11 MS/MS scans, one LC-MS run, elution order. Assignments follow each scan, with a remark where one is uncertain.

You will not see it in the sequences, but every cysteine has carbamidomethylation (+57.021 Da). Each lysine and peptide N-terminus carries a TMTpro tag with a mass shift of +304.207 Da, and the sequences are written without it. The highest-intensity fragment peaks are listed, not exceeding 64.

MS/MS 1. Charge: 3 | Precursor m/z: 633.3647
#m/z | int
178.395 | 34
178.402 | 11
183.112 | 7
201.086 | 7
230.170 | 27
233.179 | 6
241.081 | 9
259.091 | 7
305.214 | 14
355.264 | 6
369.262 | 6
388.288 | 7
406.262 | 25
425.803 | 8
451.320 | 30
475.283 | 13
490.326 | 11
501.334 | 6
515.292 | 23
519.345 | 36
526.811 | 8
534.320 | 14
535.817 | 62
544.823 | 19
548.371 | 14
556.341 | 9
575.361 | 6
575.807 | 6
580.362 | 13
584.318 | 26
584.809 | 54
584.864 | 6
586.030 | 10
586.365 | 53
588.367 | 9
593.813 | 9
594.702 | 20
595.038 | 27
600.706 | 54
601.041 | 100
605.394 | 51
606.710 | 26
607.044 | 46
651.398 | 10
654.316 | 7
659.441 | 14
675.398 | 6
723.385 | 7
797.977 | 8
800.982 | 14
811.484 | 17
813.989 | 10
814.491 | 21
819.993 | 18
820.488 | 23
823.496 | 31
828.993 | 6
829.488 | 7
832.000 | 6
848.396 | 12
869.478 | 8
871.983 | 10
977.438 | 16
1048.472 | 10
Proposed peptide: KIETS[Phospho]AEK (prob. 0.65); else KIET[Phospho]SAEK (prob. 0.25)
These differ only in where the modification sits.
Fragment assignments under the best match:
- p-H3PO4+++ iso1, 601.04
- p-H3PO4+++, 600.71
- y1, 451.32
- cleaved tag, 305.21
- y2, 580.36
- b3++, 490.33
- y3, 651.40
- b2++, 425.80
- b1++, 369.26
- b5-H3PO4++, 575.36
- b7-H3PO4++, 675.40

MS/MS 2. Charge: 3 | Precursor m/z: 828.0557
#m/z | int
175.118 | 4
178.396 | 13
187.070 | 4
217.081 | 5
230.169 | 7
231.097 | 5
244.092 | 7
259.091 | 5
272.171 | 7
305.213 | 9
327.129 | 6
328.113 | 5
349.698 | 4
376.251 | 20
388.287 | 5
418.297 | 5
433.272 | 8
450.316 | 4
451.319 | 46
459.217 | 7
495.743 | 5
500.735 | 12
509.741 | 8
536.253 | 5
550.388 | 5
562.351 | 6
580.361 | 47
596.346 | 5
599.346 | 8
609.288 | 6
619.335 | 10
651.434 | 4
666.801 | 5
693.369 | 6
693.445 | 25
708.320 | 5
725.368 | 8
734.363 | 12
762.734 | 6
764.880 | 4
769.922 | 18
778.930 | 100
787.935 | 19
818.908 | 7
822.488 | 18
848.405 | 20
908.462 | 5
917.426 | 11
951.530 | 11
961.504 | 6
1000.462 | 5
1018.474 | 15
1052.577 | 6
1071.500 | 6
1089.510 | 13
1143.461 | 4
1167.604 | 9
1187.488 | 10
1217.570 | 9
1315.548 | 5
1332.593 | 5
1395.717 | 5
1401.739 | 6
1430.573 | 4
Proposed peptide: QGEDNS[Phospho]TAQDTEELEK (prob. 0.98)
Explained intensity: 49%
Fragment assignments:
- y2, 580.36
- y1, 451.32
- y3, 693.45
- b5, 848.41
- y4, 822.49
- b7-H3PO4, 1018.47
- b8-H3PO4, 1089.51
- b4, 734.36
- y5, 951.53
- b6-H3PO4, 917.43
- b3, 619.34
- b8, 1187.49
- y7, 1167.60
- b9-H3PO4, 1217.57
- cleaved tag, 305.21
- b1, 433.27
- y10-H2O++, 725.37
- int(QD), 244.09
- y6, 1052.58
- y2-H2O, 562.35
- b10-H3PO4, 1332.59
- b9, 1315.55
- int(EE), 259.09
- int(TE), 231.10
- int(DT), 217.08
- int(GE), 187.07
- b10, 1430.57

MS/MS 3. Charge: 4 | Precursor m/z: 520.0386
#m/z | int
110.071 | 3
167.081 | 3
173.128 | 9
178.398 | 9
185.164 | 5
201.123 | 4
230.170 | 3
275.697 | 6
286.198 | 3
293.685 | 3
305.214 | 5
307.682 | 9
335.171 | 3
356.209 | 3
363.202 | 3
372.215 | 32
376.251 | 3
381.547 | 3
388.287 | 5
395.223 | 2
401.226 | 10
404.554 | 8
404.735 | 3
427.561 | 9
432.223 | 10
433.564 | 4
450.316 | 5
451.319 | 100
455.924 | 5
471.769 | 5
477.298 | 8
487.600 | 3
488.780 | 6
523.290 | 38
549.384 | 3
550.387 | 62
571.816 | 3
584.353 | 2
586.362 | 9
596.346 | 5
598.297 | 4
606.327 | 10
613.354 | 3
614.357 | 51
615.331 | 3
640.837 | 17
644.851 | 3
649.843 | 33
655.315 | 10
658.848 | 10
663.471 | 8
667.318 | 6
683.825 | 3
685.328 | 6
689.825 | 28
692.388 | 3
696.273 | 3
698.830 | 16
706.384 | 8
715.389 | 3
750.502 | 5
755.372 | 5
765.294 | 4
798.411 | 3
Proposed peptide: ATHPPPAS[Phospho]PSSLVK (prob. 0.99)
Explained intensity: 59%
Fragment assignments:
- y1, 451.32
- y2, 550.39
- b3, 614.36
- b8-H3PO4++, 523.29
- b11-H2O++, 698.83
- b10-H2O++, 655.32
- b11-H3PO4++, 658.85
- a3, 586.36
- int(SL-CO), 173.13
- b3++, 307.68
- y3, 663.47
- b2, 477.30
- y2++, 275.70
- b7++, 488.78
- y4, 750.50
- cleaved tag, 305.21
- b12-H2O++, 755.37
- b3-H2O, 596.35
- int(SL), 201.12
- b10-H3PO4++, 615.33
- b4++, 356.21
- b9-H3PO4++, 571.82
- b12-H3PO4++, 715.39
- b5++, 404.74
- b1, 376.25
- H immonium, 110.07
- int(PPPA), 363.20

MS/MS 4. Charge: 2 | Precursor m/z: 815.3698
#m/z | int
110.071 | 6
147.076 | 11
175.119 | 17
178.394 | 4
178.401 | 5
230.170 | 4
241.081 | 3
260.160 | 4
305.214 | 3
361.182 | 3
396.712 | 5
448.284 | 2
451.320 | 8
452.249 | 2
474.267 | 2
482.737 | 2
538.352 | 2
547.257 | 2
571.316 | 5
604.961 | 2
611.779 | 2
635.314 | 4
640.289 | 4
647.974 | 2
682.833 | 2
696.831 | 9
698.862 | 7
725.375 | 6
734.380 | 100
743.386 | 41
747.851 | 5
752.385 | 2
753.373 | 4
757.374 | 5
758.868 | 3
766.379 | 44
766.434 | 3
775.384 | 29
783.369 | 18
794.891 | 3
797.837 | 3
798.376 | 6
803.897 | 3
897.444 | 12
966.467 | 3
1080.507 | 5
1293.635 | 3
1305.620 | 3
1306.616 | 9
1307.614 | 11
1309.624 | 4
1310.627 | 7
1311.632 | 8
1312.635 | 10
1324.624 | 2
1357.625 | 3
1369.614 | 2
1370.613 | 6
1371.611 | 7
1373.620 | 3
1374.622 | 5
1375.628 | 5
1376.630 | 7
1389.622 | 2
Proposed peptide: M[Oxidation]NS[Phospho]YPYLADR (prob. 0.99)
Explained intensity: 43%
Fragment assignments:
- y6, 734.38
- p-H3PO4++, 766.38
- p-CH4SO++, 783.37
- y1, 175.12
- y7, 897.44
- b4-H3PO4, 798.38
- y9-H3PO4, 1080.51
- b3-H3PO4, 635.31
- y3, 361.18
- cleaved tag, 305.21
- y8-H3PO4, 966.47
- b1, 452.25
- y4, 474.27

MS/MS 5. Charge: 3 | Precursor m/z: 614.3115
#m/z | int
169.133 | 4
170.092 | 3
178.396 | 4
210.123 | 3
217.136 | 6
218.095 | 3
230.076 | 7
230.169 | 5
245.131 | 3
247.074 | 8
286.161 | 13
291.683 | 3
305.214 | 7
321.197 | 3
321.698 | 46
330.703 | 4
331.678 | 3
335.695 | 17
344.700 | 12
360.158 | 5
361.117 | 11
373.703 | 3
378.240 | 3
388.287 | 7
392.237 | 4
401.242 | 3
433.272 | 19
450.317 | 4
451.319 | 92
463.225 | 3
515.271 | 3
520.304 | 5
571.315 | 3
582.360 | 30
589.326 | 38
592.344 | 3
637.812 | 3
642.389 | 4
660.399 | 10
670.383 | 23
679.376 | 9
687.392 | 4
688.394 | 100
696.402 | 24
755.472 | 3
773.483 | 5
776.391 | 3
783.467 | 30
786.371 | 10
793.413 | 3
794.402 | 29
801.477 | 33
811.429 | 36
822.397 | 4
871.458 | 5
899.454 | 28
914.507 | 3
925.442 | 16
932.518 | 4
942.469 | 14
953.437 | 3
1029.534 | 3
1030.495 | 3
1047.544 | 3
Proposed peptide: QSS[Phospho]VLMDNMK (prob. 0.98)
Explained intensity: 69%
Fragment assignments:
- b4-H3PO4, 688.39
- y1, 451.32
- b3-H3PO4, 589.33
- y4, 811.43
- b5-H3PO4, 801.48
- y2, 582.36
- y4-NH3, 794.40
- b5, 899.45
- y3, 696.40
- b1, 433.27
- y5-NH3, 925.44
- y5, 942.47
- int(MDN), 361.12
- b4, 786.37
- y3-NH3, 679.38
- int(MD), 247.07
- int(DN), 230.08
- cleaved tag, 305.21
- int(LM-CO), 217.14
- a5, 871.46
- b2, 520.30
- int(LMD), 360.16
- b6-H3PO4, 932.52
- b7-H3PO4, 1047.54
- int(LM), 245.13
- y5-NH3++, 463.23
- y2++, 291.68
- b6, 1030.50
- y4-H2O, 793.41

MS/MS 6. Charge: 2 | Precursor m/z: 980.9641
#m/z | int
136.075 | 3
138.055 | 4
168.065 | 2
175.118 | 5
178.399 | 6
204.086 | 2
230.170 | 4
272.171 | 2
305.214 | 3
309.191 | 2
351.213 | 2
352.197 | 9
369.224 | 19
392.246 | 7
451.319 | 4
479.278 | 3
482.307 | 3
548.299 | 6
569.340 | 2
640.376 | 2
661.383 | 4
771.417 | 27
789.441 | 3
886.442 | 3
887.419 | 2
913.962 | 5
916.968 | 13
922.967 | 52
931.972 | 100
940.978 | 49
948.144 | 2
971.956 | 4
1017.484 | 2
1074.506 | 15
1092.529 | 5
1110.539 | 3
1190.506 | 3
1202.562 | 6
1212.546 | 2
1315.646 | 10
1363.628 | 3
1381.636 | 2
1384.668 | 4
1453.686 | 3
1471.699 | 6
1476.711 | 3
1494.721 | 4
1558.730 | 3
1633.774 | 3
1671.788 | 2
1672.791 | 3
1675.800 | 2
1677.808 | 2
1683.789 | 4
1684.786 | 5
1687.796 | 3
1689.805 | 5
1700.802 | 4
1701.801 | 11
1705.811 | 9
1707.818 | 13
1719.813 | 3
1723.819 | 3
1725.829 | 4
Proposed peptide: SSS[Phospho]LQGMDMASLPPR (prob. 0.99)
Explained intensity: 52%
Fragment assignments:
- p-H3PO4++, 931.97
- y7, 771.42
- y3, 369.22
- y10, 1074.51
- y12, 1315.65
- y3-NH3, 352.20
- b1, 392.25
- b3-H3PO4, 548.30
- y11, 1202.56
- y14-H3PO4, 1471.70
- b8-H3PO4, 1092.53
- y1, 175.12
- y13-H3PO4, 1384.67
- p-H2O++, 971.96
- b4-H3PO4, 661.38
- b12-H3PO4, 1494.72
- y8, 886.44
- cleaved tag, 305.21
- b5-H3PO4, 789.44
- y4, 482.31
- b2, 479.28
- b8, 1190.51
- y5, 569.34
- b11-H3PO4, 1381.64
- y6, 640.38
- y9, 1017.48
- y2, 272.17
- y3-H2O, 351.21
- b5, 887.42

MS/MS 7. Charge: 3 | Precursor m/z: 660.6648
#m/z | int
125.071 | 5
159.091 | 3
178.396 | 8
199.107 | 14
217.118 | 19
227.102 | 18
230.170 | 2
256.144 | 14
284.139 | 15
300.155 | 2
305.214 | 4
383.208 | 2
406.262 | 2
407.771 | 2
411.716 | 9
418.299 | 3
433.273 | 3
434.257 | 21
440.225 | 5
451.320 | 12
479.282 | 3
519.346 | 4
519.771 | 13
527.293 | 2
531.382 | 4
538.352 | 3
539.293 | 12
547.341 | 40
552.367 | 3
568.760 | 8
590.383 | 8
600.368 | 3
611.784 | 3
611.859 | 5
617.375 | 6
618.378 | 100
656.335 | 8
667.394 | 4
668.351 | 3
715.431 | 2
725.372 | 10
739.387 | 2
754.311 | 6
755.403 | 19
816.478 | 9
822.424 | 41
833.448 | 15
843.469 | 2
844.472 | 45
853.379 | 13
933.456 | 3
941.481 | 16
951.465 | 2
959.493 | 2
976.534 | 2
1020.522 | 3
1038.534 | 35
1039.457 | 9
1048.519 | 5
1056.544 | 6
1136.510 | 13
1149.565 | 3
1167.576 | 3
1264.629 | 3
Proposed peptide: ELAPEPWVERAT[Phospho]PT (prob. 0.98)
Explained intensity: 74%
Fragment assignments:
- b3, 618.38
- b5, 844.47
- b2, 547.34
- y9-H3PO4, 1038.53
- b1, 434.26
- y2, 217.12
- y7-H3PO4, 755.40
- int(PE), 227.10
- y8-H3PO4, 941.48
- b12-H3PO4++, 833.45
- int(PW), 284.14
- y2-H2O, 199.11
- int(PW-CO), 256.14
- y9, 1136.51
- y7, 853.38
- y9-H3PO4++, 519.77
- y8, 1039.46
- a5, 816.48
- y9++, 568.76
- y6-H3PO4, 656.34
- a3, 590.38
- y6, 754.31
- a2, 519.35
- cleaved tag, 305.21
- W immonium, 159.09
- b3-H2O, 600.37
- int(PWVER), 668.35
- y10-H3PO4, 1167.58
- y11-H3PO4, 1264.63
- y3-H3PO4, 300.16
- int(PWVERA), 739.39
- b4, 715.43
- a1, 406.26
- y5-H3PO4, 527.29
- int(PWV), 383.21

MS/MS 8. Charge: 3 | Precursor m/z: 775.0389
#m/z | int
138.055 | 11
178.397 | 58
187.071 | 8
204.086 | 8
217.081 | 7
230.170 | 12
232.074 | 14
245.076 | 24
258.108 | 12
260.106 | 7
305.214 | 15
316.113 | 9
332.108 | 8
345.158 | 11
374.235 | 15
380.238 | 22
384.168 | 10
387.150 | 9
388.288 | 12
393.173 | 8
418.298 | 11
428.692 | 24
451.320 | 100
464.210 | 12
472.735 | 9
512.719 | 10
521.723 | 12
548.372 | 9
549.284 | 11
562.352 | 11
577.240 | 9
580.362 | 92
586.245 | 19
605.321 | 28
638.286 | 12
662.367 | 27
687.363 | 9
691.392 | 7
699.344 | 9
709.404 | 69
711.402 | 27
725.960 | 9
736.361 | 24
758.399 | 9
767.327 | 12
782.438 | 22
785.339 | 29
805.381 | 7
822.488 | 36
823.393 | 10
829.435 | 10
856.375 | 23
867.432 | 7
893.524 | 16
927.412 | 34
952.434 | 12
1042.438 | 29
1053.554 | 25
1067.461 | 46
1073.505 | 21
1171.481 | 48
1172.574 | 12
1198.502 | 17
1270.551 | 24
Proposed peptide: S[Phospho]PSEAADEVCALEEK (prob. 0.99)
Explained intensity: 58%
Fragment assignments:
- y1, 451.32
- y2, 580.36
- y3, 709.40
- b8, 1171.48
- y4, 822.49
- b6, 927.41
- b7, 1042.44
- b4, 785.34
- y6, 1053.55
- int(DE), 245.08
- b9, 1270.55
- b5, 856.38
- b8-H3PO4, 1073.51
- y5, 893.52
- cleaved tag, 305.21
- int(CA), 232.07
- b3-H2O, 638.29
- int(AAD), 258.11
- b4-H2O, 767.33
- b9-H3PO4, 1172.57
- y2-H2O, 562.35
- int(CAL), 345.16
- b6-H3PO4, 829.44
- b4-H3PO4, 687.36
- int(ADE), 316.11
- int(EAAD), 387.15
- b5-H3PO4, 758.40
- int(AD), 187.07
- y3-H2O, 691.39
- int(VC), 260.11
- int(SE), 217.08

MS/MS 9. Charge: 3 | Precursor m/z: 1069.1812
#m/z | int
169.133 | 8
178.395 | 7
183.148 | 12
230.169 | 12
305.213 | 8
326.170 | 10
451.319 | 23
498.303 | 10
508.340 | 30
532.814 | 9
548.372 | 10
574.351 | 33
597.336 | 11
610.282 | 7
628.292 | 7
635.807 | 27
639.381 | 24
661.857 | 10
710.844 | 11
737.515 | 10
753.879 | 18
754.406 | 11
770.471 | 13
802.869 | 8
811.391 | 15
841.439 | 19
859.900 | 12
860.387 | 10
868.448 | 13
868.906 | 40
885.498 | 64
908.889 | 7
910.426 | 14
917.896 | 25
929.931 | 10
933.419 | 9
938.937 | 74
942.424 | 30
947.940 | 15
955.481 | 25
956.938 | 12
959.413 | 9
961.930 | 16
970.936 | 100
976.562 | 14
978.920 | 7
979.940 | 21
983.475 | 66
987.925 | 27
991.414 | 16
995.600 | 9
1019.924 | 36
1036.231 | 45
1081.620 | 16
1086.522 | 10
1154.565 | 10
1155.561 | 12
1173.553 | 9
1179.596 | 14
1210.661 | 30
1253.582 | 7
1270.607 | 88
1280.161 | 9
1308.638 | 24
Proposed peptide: SLS[Phospho]PVDPVEPISNSEPSMNSDMGK (prob. 0.95)
Explained intensity: 43%
Fragment assignments:
- y9, 1270.61
- b6, 983.48
- b6-H3PO4, 885.50
- b3-H3PO4, 574.35
- b9-H3PO4, 1210.66
- y2, 508.34
- y9++, 635.81
- y6, 955.48
- b9, 1308.64
- y3, 639.38
- y1, 451.32
- y5, 841.44
- b8-H3PO4, 1081.62
- b8, 1179.60
- b5, 868.45
- b5-H3PO4, 770.47
- y4, 754.41
- int(PVE), 326.17
- y7, 1086.52
- y8, 1173.55
- cleaved tag, 305.21
- y9-NH3, 1253.58
- int(PISNSE), 628.29

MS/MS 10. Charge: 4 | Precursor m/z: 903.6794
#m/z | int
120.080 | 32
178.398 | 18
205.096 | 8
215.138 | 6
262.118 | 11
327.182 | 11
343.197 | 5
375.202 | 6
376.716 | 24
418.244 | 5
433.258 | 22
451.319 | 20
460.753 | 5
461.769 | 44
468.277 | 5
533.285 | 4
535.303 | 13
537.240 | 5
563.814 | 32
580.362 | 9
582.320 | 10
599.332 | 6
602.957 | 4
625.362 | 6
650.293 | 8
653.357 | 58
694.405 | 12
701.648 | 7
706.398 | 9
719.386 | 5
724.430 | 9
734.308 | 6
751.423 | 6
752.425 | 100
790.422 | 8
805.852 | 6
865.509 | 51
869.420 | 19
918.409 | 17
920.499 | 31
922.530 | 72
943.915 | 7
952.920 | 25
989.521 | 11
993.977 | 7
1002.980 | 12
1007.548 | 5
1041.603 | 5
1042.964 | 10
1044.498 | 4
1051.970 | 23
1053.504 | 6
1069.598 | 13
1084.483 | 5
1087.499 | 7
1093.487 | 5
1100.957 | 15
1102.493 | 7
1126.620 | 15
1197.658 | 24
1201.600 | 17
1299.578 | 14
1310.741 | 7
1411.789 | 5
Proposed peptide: YNAVLGFGALTPTS[Phospho]PQSSHPDS[Phospho]PENEK (prob. 0.98)
Explained intensity: 72%
Fragment assignments:
- b4, 752.43
- b6, 922.53
- b3, 653.36
- b5, 865.51
- F immonium, 120.08
- y5, 920.50
- y14-H3PO4++, 952.92
- b9, 1197.66
- y16-H3PO4++, 1051.97
- y1, 451.32
- y13-H3PO4++, 869.42
- y8-H3PO4, 1201.60
- y13++, 918.41
- b8, 1126.62
- y16++, 1100.96
- y8, 1299.58
- b7, 1069.60
- y3, 694.41
- int(GFG), 262.12
- y6-H3PO4, 989.52
- b2, 582.32
- y2, 580.36
- a4, 724.43
- int(GF), 205.10
- y8++, 650.29
- b10, 1310.74
- y17-H3PO4++, 1102.49
- y6, 1087.50
- int(LT), 215.14
- y11++, 805.85
- y16+++, 734.31
- a3, 625.36
- int(LGFG), 375.20
- b11, 1411.79
- y5++, 460.75
- b1, 468.28
- a7, 1041.60
- int(GALT), 343.20
- int(PQSSH), 537.24

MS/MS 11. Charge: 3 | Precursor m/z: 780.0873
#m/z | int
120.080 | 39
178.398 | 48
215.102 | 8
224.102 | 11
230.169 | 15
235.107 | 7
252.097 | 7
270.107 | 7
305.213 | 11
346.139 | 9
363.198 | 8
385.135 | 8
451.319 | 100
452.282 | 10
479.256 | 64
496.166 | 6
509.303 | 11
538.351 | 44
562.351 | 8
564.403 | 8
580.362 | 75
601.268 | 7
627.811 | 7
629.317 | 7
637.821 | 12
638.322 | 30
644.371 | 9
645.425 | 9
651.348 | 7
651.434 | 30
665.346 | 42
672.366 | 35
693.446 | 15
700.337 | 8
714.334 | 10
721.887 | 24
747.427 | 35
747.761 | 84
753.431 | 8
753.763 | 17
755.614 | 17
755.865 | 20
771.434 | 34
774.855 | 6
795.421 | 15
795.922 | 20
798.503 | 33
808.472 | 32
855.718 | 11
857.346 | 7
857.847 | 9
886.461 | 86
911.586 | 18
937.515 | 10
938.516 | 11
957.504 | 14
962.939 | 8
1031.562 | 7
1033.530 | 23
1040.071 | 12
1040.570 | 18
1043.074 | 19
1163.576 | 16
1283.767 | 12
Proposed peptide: DRPASGS[Phospho]PFQLFLSK (prob. 0.80); else DRPAS[Phospho]GSPFQLFLSK (prob. 0.10)
These differ only in where the modification sits.
Fragment assignments under the best match:
- y1, 451.32
- p-H3PO4+++ iso1, 747.76
- b7-H3PO4++, 479.26
- y2, 538.35
- b10-H3PO4++, 665.35
- F immonium, 120.08
- p-H3PO4+++, 747.43
- y4, 798.50
- y3, 651.43
- b11-H3PO4++, 721.89
- b12-H3PO4++ iso1, 795.92
- y5, 911.59
- b12-H3PO4++, 795.42
- b7-H3PO4, 957.50
- y8, 1283.77
- cleaved tag, 305.21
- b10++, 714.33

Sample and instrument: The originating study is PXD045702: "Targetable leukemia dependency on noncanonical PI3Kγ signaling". The biological material was derived from Homo sapiens. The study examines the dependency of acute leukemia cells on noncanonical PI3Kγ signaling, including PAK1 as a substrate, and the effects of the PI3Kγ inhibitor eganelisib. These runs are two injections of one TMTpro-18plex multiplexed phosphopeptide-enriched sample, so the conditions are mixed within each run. The sample: extract: phosphopeptide enrichment (Fe-NTA). Digestion protease: trypsin. Instrument: Orbitrap Fusion Lumos, HCD.